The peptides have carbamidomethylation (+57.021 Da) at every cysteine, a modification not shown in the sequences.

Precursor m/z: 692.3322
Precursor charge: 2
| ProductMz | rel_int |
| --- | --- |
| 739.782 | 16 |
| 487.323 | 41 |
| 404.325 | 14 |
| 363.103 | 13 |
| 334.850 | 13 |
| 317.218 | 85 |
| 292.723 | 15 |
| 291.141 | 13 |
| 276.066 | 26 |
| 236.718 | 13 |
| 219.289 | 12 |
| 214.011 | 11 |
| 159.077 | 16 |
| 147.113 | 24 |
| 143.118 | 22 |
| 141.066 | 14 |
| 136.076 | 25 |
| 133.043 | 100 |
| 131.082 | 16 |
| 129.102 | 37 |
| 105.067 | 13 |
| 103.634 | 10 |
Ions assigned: 147.113 [y1], 317.218 [y3], 487.323 [y5], 159.077 [b2], 129.102 [y1-H2O], 141.066 [b2-H2O], 131.082 [a2], 276.066 [internal-CD], 133.043 [immonium C(cam)], 136.076 [immonium Y]
Ranking:
  ASCDAQTYGIGLK: 90%
Molecular formula: C58H94N16O21S | Explained intensity: 70% | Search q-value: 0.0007 | Species: Mus musculus | Precursor neutral mass: 1382.650 Da | Residues the ladder does not order: A1-S2, C3-Y8, G9-I10, G11-L12

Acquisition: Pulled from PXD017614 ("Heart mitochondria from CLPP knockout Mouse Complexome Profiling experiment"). Biological source: Mus musculus. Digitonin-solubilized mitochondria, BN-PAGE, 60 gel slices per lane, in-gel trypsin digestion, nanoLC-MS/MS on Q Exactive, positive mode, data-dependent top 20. Recorded for this sample: material: heart mitochondria; extract: digitonin, BN-PAGE gel slices. Proteolysis: trypsin. Data acquired on Q Exactive. Fragment m/z values are singly charged equivalents where a charge could be assigned, and as recorded otherwise.